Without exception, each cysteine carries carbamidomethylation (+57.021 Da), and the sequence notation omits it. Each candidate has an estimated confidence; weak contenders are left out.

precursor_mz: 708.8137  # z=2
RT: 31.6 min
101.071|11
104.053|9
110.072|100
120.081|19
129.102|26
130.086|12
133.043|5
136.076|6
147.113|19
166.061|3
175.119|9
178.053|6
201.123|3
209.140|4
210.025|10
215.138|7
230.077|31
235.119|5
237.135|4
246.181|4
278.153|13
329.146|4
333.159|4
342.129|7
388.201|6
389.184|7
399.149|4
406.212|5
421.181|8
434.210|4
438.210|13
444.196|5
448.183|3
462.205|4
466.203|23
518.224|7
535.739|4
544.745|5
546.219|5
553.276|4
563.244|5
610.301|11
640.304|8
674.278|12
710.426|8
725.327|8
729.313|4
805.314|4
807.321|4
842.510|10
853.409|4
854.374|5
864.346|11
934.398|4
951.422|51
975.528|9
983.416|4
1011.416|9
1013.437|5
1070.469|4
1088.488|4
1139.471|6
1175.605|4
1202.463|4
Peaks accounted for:
147.113	y1
278.153	y2
406.212	y3
553.276	y4
610.301	y5
725.327	y6
854.374	y7
951.422	y8
1088.488	y9
544.745	y9(2+)
230.077	b2
329.146	b3
466.203	b4
807.321	b7
864.346	b8
1011.416	b9
1139.471	b10
129.102	y1-18
130.086	y1-17
388.201	y3-18
389.184	y3-17
934.398	y8-17
1070.469	y9-18
535.739	y9-18(2+)
438.210	a4
983.416	a9
209.140	int(VH-28)
235.119	int(HP)
237.135	int(VH)
342.129	int(PED)
399.149	int(PEDG)
448.183	int(DGFQ)
546.219	int(PEDGF)
674.278	int(PEDGFQ)
101.071	imm Q
104.053	imm M
110.072	imm H
120.081	imm F
Proposed sequence: DNVHPEDGFQMK
Reliability: 0.99
Next best: nothing close
Elemental formula: C60H89N17O21S; Theoretical neutral mass: 1415.6140 Da; Precursor error: -0.8 ppm; Intensity explained: 76%; Bonds covered: 10 of 11; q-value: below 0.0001; Taxon: Ovis aries; Residues whose order the peaks leave open: D1-N2

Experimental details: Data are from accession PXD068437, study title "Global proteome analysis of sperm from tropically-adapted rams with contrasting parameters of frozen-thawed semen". Source species: Ovis aries. The sample: strain: hair sheep. The protein sample was treated with trypsin for digestion. For these measurements the instrument was Q Exactive Plus.